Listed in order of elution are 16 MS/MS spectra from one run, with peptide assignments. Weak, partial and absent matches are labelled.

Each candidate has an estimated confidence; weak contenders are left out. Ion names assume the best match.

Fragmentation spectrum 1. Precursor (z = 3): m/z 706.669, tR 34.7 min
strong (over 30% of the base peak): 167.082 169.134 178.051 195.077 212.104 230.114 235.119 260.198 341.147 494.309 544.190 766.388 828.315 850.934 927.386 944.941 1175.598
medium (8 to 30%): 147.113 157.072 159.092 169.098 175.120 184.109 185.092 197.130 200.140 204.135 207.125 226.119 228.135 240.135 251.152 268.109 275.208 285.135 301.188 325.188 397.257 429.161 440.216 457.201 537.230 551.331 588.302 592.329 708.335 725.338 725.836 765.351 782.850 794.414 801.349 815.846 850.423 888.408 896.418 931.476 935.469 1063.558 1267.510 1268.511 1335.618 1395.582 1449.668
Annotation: 147.11 (y1 +K) | 260.20 (y2 +L) | 397.26 (y3 +H) | 494.31 (y4 +P) | 794.41 (y6 +D[Carbamidomethyl]Q) | 931.48 (y7 +H) | 1175.60 (y9 +PF) | 588.30 (y9++) | 1335.62 (y10 +C[Carbamidomethyl]) | 1449.67 (y11 +N) | 725.34 (y11++) | 782.85 (y12++ +D) | 896.42 (y14++ +NL) | 944.94 (y15++ +P) | 230.11 (b2 +TQ) | 212.10 (b2-H2O) | 765.35 (b7-H2O) | 325.19 (int(PNL)) | 440.22 (int(PNLD)) | 457.20 (int(NLDN)) | 725.84 (y11++ M+1)
What it could be:
  TQPNLDNC[Carbamidomethyl]PFHD[Carbamidomethyl]QPHLK [about even]
  TQPNLDNC[Carbamidomethyl]PFH[Carbamidomethyl]DQPHLK [less likely]
  TQPNLDNC[Carbamidomethyl]PFHDQPH[Carbamidomethyl]LK [less likely]
These differ only in where the modification sits.
Neutral mass: 2116.985 Da

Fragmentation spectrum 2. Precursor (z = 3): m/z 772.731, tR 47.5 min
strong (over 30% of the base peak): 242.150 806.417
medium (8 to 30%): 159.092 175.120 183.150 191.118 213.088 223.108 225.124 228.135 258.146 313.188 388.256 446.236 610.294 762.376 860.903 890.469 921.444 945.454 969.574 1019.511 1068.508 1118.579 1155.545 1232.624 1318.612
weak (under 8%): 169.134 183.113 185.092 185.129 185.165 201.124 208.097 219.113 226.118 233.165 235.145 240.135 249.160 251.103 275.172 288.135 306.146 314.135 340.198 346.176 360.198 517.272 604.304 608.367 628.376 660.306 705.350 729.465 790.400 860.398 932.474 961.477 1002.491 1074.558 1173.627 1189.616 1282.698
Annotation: 275.17 (y2 +QK) | 446.24 (y5 +GGG) | 517.27 (y6 +A) | 604.30 (y7 +S) | 705.35 (y8 +T) | 762.38 (y9 +G) | 890.47 (y10 +K) | 1019.51 (y11 +E) | 1118.58 (y12 +V) | 1232.62 (y13 +N) | 860.40 (y17++) | 945.45 (y19++ +GL) | 242.15 (b2 +IQ) | 313.19 (b3 +A) | 258.15 (y2-NH3) | 1002.49 (y11-NH3) | 225.12 (b2-NH3) | 228.14 (int(GLG)) | 159.09 (immonium W) | 860.90 (y17++ M+1)
What it could be:
  IQALGLGEDWNVEKGTSAGGGQK at M+1 [almost certain]
Elemental formula: C99H159N29O35; Explained intensity: 38%; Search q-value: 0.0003; Source protein: Procollagen-lysine,2-oxoglutarate 5-dioxygenase 1 (PLOD1, Q02809); Neutral mass: 2315.171 Da (M+1 peak)

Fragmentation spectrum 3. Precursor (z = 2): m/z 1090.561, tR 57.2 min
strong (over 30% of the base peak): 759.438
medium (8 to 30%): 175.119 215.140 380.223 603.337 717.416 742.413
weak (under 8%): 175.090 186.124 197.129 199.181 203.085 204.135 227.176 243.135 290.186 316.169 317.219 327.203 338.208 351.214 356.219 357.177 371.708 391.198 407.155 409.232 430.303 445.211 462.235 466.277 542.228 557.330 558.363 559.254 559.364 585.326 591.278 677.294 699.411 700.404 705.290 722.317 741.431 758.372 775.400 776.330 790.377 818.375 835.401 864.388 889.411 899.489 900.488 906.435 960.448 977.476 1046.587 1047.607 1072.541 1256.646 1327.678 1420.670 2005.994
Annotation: 175.12 (y1 +R) | 409.23 (y3 +PH) | 759.44 (y6 +PPR) | 203.09 (b2 +MA) | 316.17 (b3 +L) | 445.21 (b4 +E) | 559.25 (b5 +N) | 722.32 (b6 +Y) | 835.40 (b7 +L) | 906.44 (b8 +A) | 977.48 (b9 +A) | 1420.67 (b13) | 742.41 (y6-NH3) | 1256.65 (y11-NH3) | 1327.68 (y12-NH3) | 542.23 (b5-NH3) | 705.29 (b6-NH3) | 818.38 (b7-NH3) | 889.41 (b8-NH3) | 960.45 (b9-NH3) | 1072.54 (b10-H2O) | 175.09 (a2) | 215.14 (int(LE-CO)) | 243.14 (int(LE)) | 351.21 (int(PPR)) | 357.18 (int(LEN)) | 391.20 (int(NYL)) | 407.16 (int(ENY)) | 462.24 (int(NYLA)) | 585.33 (int(PPRPH))
What it could be:
  MALENYLAALQSDPPRPHR at M+1 [almost certain]
Elemental formula: C95H151N29O28S; Explained intensity: 63%; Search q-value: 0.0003; Source protein: Amyloid beta precursor like protein 2 (APLP2, Q06481); Neutral mass: 2179.107 Da (M+1 peak)

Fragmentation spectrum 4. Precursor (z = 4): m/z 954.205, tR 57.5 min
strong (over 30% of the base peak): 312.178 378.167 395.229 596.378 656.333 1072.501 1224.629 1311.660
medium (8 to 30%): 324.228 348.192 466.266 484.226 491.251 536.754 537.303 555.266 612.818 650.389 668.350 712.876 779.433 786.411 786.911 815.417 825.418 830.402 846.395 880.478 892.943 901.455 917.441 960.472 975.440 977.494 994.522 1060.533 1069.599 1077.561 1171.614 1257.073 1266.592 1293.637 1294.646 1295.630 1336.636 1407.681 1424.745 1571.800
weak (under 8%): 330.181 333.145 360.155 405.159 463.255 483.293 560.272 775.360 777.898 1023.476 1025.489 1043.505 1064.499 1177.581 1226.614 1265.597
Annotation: 312.18 (y2 +HR) | 484.23 (y4 +GD) | 555.27 (y5 +A) | 668.35 (y6 +L) | 815.42 (y7 +F) | 975.44 (y8 +C[Carbamidomethyl]) | 1072.50 (y9 +P) | 536.75 (y9++) | 483.29 (b5) | 596.38 (b6 +L) | 1069.60 (b11) | 466.27 (b5-NH3) | 1257.07 (b23-H2O++) | 324.23 (int(PLL)) | 395.23 (int(SPIP)) | 405.16 (int(PC[Carbamidomethyl]F))
What it could be:
  SGKPLLPFATGPPTEC[Carbamidomethyl]M[Oxidation]RDENESPIPC[Carbamidomethyl]FLAGDHR at M+1 [less likely]
  SGKPLLPFATGPPTEC[Carbamidomethyl]M[Oxidation]RDEN[Deamidated]ESPIPC[Carbamidomethyl]FLAGDHR [less likely]
Neutral mass: 3812.791 Da (M+1 peak)

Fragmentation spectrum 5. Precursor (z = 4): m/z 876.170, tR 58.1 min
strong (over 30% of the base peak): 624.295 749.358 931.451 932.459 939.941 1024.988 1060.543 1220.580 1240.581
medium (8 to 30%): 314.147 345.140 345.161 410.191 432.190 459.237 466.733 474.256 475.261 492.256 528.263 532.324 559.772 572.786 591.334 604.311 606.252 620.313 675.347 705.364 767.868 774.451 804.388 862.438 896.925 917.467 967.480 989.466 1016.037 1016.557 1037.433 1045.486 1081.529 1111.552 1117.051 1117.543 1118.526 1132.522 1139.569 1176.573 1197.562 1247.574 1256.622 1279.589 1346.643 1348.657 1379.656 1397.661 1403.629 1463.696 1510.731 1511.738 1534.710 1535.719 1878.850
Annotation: -
What it could be: unknown
Neutral mass: 3500.651 Da

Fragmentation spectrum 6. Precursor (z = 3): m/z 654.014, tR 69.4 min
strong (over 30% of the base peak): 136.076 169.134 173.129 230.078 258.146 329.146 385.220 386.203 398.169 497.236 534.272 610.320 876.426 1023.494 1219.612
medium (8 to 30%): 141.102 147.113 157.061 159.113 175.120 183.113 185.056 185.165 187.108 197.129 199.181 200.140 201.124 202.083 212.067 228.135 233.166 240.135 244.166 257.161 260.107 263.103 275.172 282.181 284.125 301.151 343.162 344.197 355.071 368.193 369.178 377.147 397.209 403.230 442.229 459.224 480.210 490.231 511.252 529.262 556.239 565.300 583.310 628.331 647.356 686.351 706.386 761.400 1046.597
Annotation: 147.11 (y1 +K) | 275.17 (y2 +Q) | 403.23 (y3 +Q) | 534.27 (y4 +M) | 647.36 (y5 +L) | 761.40 (y6 +N) | 876.43 (y7 +D) | 1023.49 (y8 +F) | 1219.61 (y10 +PV) | 201.12 (b2 +IS) | 529.26 (b5 +VNN[Deamidated]) | 628.33 (b6 +V) | 257.16 (y2-H2O) | 258.15 (y2-NH3) | 385.22 (y3-H2O) | 386.20 (y3-NH3) | 183.11 (b2-H2O) | 282.18 (b3-H2O) | 397.21 (b4-NH3) | 511.25 (b5-H2O) | 173.13 (a2) | 301.15 (int(SVN)) | 329.15 (int(VNN[Deamidated])) | 343.16 (int(DNL)) | 344.20 (int(PVF)) | 377.15 (int(FDN)) | 442.23 (int(NN[Deamidated]VL)) | 459.22 (int(PVFD)) | 490.23 (int(FDNL)) | 686.35 (int(PVFDNL))
What it could be:
  ISVNN[Deamidated]VLPVFDNLMQQK [more likely than not]
  ISVN[Deamidated]NVLPVFDNLMQQK [less likely]
These differ only in where the modification sits.
Source protein: Cathepsin D (CTSD, P07339); Neutral mass: 1959.020 Da

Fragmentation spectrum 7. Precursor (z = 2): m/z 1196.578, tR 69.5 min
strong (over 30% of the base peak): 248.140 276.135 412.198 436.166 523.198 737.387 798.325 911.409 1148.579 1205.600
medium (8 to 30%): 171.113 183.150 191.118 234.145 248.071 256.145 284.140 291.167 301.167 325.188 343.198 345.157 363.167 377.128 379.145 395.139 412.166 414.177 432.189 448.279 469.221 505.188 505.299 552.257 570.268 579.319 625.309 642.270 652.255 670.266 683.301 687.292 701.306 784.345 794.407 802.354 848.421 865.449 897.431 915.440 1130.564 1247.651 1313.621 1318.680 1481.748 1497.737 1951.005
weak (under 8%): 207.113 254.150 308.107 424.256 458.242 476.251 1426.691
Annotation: 234.15 (y2 +SK) | 448.28 (y4 +TL) | 579.32 (y5 +M) | 737.39 (y7 +GT) | 865.45 (y8 +Q) | 1148.58 (y10 +PW) | 1247.65 (y11 +V) | 1318.68 (y12 +A) | 1481.75 (y13 +Y) | 276.14 (b2 +[Carbamidomethyl]-AF) | 436.17 (b3 +C[Carbamidomethyl]) | 523.20 (b4 +S) | 670.27 (b5 +F) | 798.33 (b6 +Q) | 911.41 (b7 +I) | 848.42 (y8-NH3) | 1130.56 (y10-H2O) | 505.19 (b4-H2O) | 652.26 (b5-H2O) | 248.14 (a2) | 642.27 (a5) | 171.11 (int(AV)) | 248.07 (int(C[Carbamidomethyl]S)) | 256.15 (int(PW-CO)) | 284.14 (int(PW)) | 308.11 (int(FC[Carbamidomethyl])) | 345.16 (int(SFQ-H2O)) | 363.17 (int(SFQ)) | 377.13 (int(FC[Carbamidomethyl]S-H2O)) | 395.14 (int(FC[Carbamidomethyl]S)) | 412.20 (int(PWQ)) | 469.22 (int(PWQG)) | 476.25 (int(SFQI)) | 570.27 (int(PWQGT)) | 701.31 (int(PWQGTM))
What it could be:
  [Carbamidomethyl]-AFC[Carbamidomethyl]SFQIYAVPWQGTMTLSK [more likely than not]
Neutral mass: 2391.141 Da

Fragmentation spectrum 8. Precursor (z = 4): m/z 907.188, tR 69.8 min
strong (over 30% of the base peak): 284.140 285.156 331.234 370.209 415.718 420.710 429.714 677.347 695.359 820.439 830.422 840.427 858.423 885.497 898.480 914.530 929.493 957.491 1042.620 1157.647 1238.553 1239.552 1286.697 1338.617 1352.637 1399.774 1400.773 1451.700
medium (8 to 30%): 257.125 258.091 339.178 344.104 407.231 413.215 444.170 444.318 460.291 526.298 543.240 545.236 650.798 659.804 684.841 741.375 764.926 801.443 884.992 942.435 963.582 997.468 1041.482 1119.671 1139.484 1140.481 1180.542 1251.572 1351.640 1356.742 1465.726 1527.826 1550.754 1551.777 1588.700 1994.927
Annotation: 407.23 (y3 +YPK) | 942.44 (y7) | 1180.54 (y9 +TH) | 1251.57 (y10 +A) | 1338.62 (y11 +S) | 1451.70 (y12 +I) | 1550.75 (y13 +V) | 997.47 (y16++ +PC[Carbamidomethyl]W) | 695.36 (b7) | 858.42 (b8 +Y) | 429.71 (b8++) | 957.49 (b9 +V) | 659.80 (b13++) | 677.35 (b7-H2O) | 339.18 (b7-H2O++) | 840.43 (b8-H2O) | 420.71 (b8-H2O++) | 650.80 (b13-H2O++) | 830.42 (a8) | 929.49 (a9) | 444.17 (int(PC[Carbamidomethyl]W)) | 543.24 (int(PC[Carbamidomethyl]WV))
What it could be:
  HRGGSVTYVC[Carbamidomethyl]GGSLISPC[Carbamidomethyl]WVISATHC[Carbamidomethyl]FIDYPK at M+1 [highly likely]
Elemental formula: C161H242N44O46S3; Explained intensity: 38%; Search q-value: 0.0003; Source protein: Urokinase-type plasminogen activator (PLAU, P00749); Neutral mass: 3624.723 Da (M+1 peak)

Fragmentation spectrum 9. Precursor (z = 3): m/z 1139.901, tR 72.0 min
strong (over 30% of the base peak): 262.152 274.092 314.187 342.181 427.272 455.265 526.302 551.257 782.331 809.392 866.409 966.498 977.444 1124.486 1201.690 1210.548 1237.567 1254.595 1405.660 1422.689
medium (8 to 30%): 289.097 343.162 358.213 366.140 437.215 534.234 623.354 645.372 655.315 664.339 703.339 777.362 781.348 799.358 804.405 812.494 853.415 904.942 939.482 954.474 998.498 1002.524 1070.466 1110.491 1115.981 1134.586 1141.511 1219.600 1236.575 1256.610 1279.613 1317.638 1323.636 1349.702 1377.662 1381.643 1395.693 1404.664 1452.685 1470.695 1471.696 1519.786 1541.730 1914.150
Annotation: 655.32 (y6) | 809.39 (y8 +PG) | 866.41 (y9 +G) | 1210.55 (y12 +TDQ) | 1323.64 (y13 +I) | 1470.70 (y14 +F) | 1541.73 (y15 +A) | 998.50 (y19++) | 289.10 (b2 +QC[Carbamidomethyl]) | 799.36 (b6) | 1070.47 (b9 +PSS) | 1141.51 (b10 +A) | 1254.60 (b11 +L) | 1422.69 (b13 +PA) | 977.44 (y10-NH3) | 1452.69 (y14-H2O) | 781.35 (b6-H2O) | 782.33 (b6-NH3) | 1124.49 (b10-NH3) | 1236.58 (b11-H2O) | 1237.57 (b11-NH3) | 1404.66 (b13-H2O) | 1405.66 (b13-NH3) | 703.34 (b13-NH3++) | 342.18 (int(PPF)) | 343.16 (int(PSSA)) | 358.21 (int(PFI)) | 455.27 (int(PPFI)) | 526.30 (int(PPFIA)) | 623.35 (int(PAPPFI)) | 1471.70 (y14 M+1)
What it could be:
  QC[Carbamidomethyl]PLYHPSSALPAPPFIAFITDQGPGHQSNVA [highly likely]
Elemental formula: C155H229N41O45S; Explained intensity: 58%; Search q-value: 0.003; Source protein: Sialate O-acetylesterase (SIAE, Q9HAT2); Neutral mass: 3416.681 Da

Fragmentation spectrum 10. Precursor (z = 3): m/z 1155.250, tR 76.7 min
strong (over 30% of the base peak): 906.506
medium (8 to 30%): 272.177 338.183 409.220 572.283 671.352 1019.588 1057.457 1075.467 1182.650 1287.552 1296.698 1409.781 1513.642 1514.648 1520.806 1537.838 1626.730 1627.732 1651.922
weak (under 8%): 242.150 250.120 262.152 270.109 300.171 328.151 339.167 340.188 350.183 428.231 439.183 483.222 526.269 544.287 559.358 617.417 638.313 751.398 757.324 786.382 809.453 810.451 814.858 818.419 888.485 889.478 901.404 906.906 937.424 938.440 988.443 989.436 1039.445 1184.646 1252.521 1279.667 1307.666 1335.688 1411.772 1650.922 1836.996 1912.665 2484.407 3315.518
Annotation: 559.36 (y5) | 809.45 (y7 +SY) | 906.51 (y8 +P) | 1019.59 (y9 +L) | 1182.65 (y10 +Y) | 1296.70 (y11 +N) | 1409.78 (y12 +L) | 1537.84 (y13 +Q) | 1650.92 (y14 +I) | 1837.00 (y15 +W) | 338.18 (b3 +SHL) | 409.22 (b4 +A) | 572.28 (b5 +Y) | 671.35 (b6 +V) | 786.38 (b7 +D) | 901.40 (b8 +D) | 988.44 (b9 +S) | 1075.47 (b10 +S) | 1287.55 (b12 +PD) | 1513.64 (b14 +PE) | 757.32 (b14++) | 1626.73 (b15 +I) | 906.91 (b16++ +W) | 888.49 (y8-H2O) | 889.48 (y8-NH3) | 1279.67 (y11-NH3) | 1520.81 (y13-NH3) | 1057.46 (b10-H2O) | 544.29 (a5) | 242.15 (int(IQ)) | 272.18 (int(IW-CO)) | 300.17 (int(IW)) | 340.19 (int(PEI)) | 428.23 (int(WIQ)) | 439.18 (int(PDPE)) | 526.27 (int(PEIW)) | 810.45 (y7 M+1) | 1514.65 (b14 M+1) | 1627.73 (b15 M+1) | 1651.92 (y14 M+1)
What it could be:
  SHLAYVDDSSPDPEIWIQLNYLPSYGTLLR at M+1 [almost certain]
Elemental formula: C159H236N38O49; Explained intensity: 84%; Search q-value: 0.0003; Source protein: Extracellular matrix organizing protein FRAS1 (FRAS1, Q86XX4); Neutral mass: 3462.728 Da (M+1 peak)

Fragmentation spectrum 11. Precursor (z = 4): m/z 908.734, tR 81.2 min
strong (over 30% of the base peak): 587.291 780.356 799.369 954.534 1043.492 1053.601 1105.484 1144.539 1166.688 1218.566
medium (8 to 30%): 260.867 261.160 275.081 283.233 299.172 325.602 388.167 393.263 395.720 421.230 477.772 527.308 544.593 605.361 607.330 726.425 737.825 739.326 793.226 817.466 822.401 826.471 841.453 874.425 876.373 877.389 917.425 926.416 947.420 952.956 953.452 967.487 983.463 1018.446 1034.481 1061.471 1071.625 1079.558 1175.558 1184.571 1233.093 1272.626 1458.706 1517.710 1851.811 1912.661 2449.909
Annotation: 587.29 (y5) | 799.37 (y7 +PD) | 1043.49 (y9 +PF) | 1144.54 (y10 +T) | 1272.63 (y11 +K) | 1458.71 (y12 +W) | 822.40 (y14++ +GQ) | 952.96 (y16++ +FN) | 1034.48 (y17++ +Y) | 1233.09 (y21++) | 841.45 (b8) | 421.23 (b8++) | 954.53 (b9 +L) | 477.77 (b9++) | 1053.60 (b10 +V) | 527.31 (b10++) | 1166.69 (b11 +L) | 299.17 (int(NAL)) | 953.45 (y16++ M+1)
What it could be:
  GAVDQLTRLVLVNALYFNGQWKTPFPDSSTHR at M+1 [highly likely]
Elemental formula: C165H252N46O47; Explained intensity: 49%; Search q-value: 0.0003; Source protein: Plasminogen activator inhibitor 1 (SERPINE1, P05121); Neutral mass: 3630.907 Da (M+1 peak)

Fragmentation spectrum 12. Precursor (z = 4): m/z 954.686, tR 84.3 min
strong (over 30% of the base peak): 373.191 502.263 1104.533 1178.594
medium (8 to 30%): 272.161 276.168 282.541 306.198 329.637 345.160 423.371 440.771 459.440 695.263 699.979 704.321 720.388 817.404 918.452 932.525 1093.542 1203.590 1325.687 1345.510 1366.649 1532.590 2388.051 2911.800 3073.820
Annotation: 276.17 (y2 +TR) | 502.26 (y4 +PE) | 704.32 (y6 +SD) | 817.40 (y7 +L) | 918.45 (y8 +T) | 1104.53 (y9 +W) | 1203.59 (y10 +V) | 1366.65 (y11 +Y) | 373.19 (b3 +IVC[Carbamidomethyl]) | 345.16 (int(C[Carbamidomethyl]LA))
What it could be:
  IVC[Carbamidomethyl]LAWSPDNEHFASGGMDMMVYVWTLSDPETR at M+1 [highly likely]
Elemental formula: C168H248N42O52S4; Explained intensity: 59%; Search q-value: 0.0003; Source protein: WD repeat-containing protein 1 (WDR1, O75083); Neutral mass: 3814.715 Da (M+1 peak)

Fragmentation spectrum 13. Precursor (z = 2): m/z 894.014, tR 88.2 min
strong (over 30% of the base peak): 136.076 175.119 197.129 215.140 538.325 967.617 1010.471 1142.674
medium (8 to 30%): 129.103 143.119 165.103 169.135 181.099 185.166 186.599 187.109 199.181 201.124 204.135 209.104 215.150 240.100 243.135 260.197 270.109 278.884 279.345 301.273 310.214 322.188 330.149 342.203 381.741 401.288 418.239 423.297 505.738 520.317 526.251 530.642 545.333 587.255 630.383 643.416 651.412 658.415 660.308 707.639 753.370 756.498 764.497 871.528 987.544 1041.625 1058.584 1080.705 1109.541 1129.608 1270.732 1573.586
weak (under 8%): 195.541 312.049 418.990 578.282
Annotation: 260.20 (y2 +IK) | 545.33 (y4 +D[Carbamidomethyl]I) | 658.42 (y5 +L) | 967.62 (y8 +PVI) | 1080.71 (y9 +L) | 243.14 (b2 +EI) | 342.20 (b3 +V) | 1129.61 (b10) | 129.10 (y1-H2O) | 526.25 (b5-H2O) | 215.14 (a2) | 310.21 (int(LPV)) | 423.30 (int(LPVI)) | 136.08 (immonium Y)
What it could be:
  EIVDSYLPVILD[Carbamidomethyl]IIK [about even]
  EIVDSYLPVILDIIK[Carbamidomethyl] [less likely]
These differ only in where the modification sits.
Neutral mass: 1786.013 Da

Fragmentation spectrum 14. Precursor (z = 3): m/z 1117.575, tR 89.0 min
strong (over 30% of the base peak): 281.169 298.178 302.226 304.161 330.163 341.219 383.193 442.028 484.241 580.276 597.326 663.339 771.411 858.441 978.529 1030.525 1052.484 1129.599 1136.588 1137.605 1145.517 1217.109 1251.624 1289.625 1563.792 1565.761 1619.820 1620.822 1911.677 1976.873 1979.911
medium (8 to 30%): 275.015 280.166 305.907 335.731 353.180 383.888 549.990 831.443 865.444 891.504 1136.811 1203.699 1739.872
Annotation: 304.16 (y2 +ER) | 580.28 (y4 +FE) | 865.44 (y7 +SVV) | 978.53 (y8 +I) | 1136.59 (y10 +GT) | 1251.62 (y11 +D) | 1619.82 (y15) | 341.22 (b3 +QLV) | 1145.52 (b11) | 858.44 (y16-NH3++) | 484.24 (int(PTLDG)) | 1620.82 (y15 M+1)
What it could be:
  QLVETVSC[Carbamidomethyl]GGNLLMNIGPTLDGTISVVFEER at M+2 [highly likely]
Elemental formula: C144H238N38O49S2; Explained intensity: 34%; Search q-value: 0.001; Source protein: Plasma alpha-L-fucosidase (FUCA2, Q9BTY2); Neutral mass: 3349.703 Da (M+2 peak)

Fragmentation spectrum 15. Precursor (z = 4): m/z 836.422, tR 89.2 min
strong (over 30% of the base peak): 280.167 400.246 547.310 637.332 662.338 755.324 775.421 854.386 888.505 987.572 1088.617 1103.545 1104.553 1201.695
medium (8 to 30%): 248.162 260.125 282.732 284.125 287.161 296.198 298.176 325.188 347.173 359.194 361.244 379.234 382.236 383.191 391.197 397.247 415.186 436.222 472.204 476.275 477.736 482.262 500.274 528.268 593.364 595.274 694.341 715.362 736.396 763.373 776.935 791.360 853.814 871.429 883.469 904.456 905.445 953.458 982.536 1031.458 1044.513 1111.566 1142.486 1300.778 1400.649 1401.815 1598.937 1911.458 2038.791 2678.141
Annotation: 248.16 (y2 +TK) | 361.24 (y3 +L) | 476.28 (y4 +D) | 547.31 (y5 +A) | 662.34 (y6 +D) | 775.42 (y7 +L) | 888.51 (y8 +I) | 987.57 (y9 +V) | 1088.62 (y10 +T) | 1201.70 (y11 +L) | 1300.78 (y12 +V) | 1401.82 (y13 +T) | 260.13 (b3 +TAS) | 472.20 (b5 +PD) | 755.32 (b8 +PGE) | 854.39 (b9 +V) | 953.46 (b10 +V) | 280.17 (int(PVT-H2O)) | 284.13 (int(PGE)) | 298.18 (int(PVT)) | 383.19 (int(PGEV)) | 397.25 (int(PVTV)) | 415.19 (int(LDAD)) | 482.26 (int(PGEVV)) | 595.27 (int(PDPGEV))
What it could be:
  TASPDPGEVVSSAC[Carbamidomethyl]AADEPVTVLTVILDADLTK at M+1 [almost certain]
Elemental formula: C143H237N35O54S; Explained intensity: 51%; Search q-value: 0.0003; Source protein: Dystroglycan 1 (DAG1, Q14118); Neutral mass: 3341.659 Da (M+1 peak)

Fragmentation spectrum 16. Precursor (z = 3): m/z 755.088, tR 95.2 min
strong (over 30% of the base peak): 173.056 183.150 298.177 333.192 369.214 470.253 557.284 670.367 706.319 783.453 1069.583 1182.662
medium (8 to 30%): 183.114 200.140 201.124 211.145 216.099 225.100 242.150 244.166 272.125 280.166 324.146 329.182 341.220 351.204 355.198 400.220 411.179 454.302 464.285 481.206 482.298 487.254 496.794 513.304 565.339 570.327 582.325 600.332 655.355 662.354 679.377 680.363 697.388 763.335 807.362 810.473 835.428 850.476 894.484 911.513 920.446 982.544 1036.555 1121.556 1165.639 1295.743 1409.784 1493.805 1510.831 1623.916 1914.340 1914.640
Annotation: 333.19 (y2 +WK) | 470.25 (y3 +H) | 557.28 (y4 +S) | 670.37 (y5 +I) | 783.45 (y6 +L) | 911.51 (y7 +Q) | 982.54 (y8 +A) | 1069.58 (y9 +S) | 1182.66 (y10 +L) | 1295.74 (y11 +I) | 1409.78 (y12 +N) | 1510.83 (y13 +T) | 1623.92 (y14 +L) | 173.06 (b1 +[Carbamyl]-E) | 272.13 (b2 +V) | 894.48 (y7-NH3) | 1165.64 (y10-NH3) | 1493.81 (y13-NH3) | 183.11 (int(LS-H2O)) | 183.15 (int(PL-CO)) | 201.12 (int(LS)) | 211.15 (int(PL)) | 216.10 (int(TN)) | 225.10 (int(SH)) | 242.15 (int(QL)) | 280.17 (int(PLS-H2O)) | 298.18 (int(PLS)) | 324.15 (int(HW)) | 329.18 (int(LTN)) | 341.22 (int(NIL)) | 369.21 (int(PLSA)) | 400.22 (int(ALTN)) | 411.18 (int(SHW)) | 482.30 (int(PLSAL))
What it could be:
  [Carbamyl]-EVPLSALTNILSAQLISHWK [highly likely]
Elemental formula: C103H167N27O30; Explained intensity: 68%; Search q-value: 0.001; Source protein: Plasminogen activator inhibitor 1 (SERPINE1, P05121); Neutral mass: 2262.242 Da

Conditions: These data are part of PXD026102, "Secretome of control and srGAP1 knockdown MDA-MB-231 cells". The sample under study is from Homo sapiens. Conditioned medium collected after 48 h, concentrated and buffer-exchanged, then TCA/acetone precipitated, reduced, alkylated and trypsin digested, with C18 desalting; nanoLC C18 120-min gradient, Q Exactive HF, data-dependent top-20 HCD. Recorded for this sample: strain: MDA-MB-231; material: conditioned medium (secretome); health: breast cancer; time: 48 h conditioning. Digested with trypsin. The instrument used was Q Exactive HF.